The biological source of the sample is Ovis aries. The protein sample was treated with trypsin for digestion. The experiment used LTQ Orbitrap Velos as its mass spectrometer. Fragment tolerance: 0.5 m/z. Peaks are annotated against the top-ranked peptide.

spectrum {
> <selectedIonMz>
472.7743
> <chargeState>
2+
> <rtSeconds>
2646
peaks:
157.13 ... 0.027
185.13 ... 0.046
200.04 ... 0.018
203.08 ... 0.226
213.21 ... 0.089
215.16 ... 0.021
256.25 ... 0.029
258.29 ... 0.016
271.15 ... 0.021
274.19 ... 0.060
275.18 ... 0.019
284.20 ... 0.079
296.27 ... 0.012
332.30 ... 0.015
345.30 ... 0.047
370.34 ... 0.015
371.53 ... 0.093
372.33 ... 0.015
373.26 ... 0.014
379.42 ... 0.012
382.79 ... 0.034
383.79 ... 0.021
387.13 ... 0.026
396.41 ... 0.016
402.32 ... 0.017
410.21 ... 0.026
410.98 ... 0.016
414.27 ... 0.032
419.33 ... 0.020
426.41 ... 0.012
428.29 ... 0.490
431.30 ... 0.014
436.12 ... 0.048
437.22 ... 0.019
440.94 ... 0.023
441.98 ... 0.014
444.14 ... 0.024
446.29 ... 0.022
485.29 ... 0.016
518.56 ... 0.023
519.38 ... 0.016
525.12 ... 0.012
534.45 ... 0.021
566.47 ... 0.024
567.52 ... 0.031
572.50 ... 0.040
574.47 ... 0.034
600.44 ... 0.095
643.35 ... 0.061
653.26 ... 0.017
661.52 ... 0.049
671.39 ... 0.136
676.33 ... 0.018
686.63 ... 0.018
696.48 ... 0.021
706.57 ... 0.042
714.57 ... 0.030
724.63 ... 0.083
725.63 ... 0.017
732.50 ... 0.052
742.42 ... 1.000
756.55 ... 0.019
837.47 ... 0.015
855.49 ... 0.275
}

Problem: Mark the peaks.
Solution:
m/z 742.42: b8
m/z 855.49: b9
m/z 203.08: y2
m/z 671.39: b7
m/z 600.44: b6
m/z 213.21: b2
m/z 284.20: b3
m/z 274.19: y3
m/z 732.50: y8
m/z 661.52: y7
m/z 345.30: y4
m/z 574.47: y6

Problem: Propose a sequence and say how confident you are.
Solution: LVASTQAALA
Confidence in the match: confident, 99%
Lower-ranked matches: none

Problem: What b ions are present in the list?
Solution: b2, b3, b6, b7, b8 and b9.

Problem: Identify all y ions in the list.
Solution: y2, y3, y4, y6, y7 and y8.

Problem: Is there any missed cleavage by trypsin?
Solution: No, none.